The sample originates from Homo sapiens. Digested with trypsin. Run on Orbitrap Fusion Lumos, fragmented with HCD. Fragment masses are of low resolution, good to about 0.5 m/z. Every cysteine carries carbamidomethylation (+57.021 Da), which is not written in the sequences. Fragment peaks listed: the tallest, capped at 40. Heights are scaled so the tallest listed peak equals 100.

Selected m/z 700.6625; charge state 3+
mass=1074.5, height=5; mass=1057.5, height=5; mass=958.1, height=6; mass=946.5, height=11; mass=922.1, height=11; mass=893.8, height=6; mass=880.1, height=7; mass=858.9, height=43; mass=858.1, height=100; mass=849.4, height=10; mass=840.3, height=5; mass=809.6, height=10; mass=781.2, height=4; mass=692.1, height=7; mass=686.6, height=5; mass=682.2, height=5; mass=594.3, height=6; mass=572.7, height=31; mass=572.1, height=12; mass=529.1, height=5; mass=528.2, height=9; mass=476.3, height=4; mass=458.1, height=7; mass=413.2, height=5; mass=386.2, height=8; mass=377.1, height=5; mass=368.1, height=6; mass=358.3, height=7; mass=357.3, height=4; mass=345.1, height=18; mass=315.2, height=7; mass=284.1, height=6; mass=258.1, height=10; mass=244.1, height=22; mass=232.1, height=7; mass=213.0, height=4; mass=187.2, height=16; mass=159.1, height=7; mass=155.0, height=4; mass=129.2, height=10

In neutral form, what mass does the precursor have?
2098.966 Da, obtained as 3 × (m/z − 1.00728).

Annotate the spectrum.
y3 377.1
y9 946.5
y10 1074.5
y11(2+) 594.3
y15(2+) 809.6
y16(2+) 858.1
y16(3+) 572.7
y18(2+) 922.1
b2 187.2
b3 258.1
b4 315.2
b5 386.2
y1-H2O 129.2
y10-NH3 1057.5
b5-H2O 368.1
a2 159.1
y16-NH3(2+) or y16-H2O(2+) 849.4

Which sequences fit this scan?
GEAGAPGEEDIQGPTKADTEK
Confidence in the match: almost certain

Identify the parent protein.
Secretogranin-1 (CHGB, P05060), residues 102 to 122.

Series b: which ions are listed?
b2, b3, b4 and b5.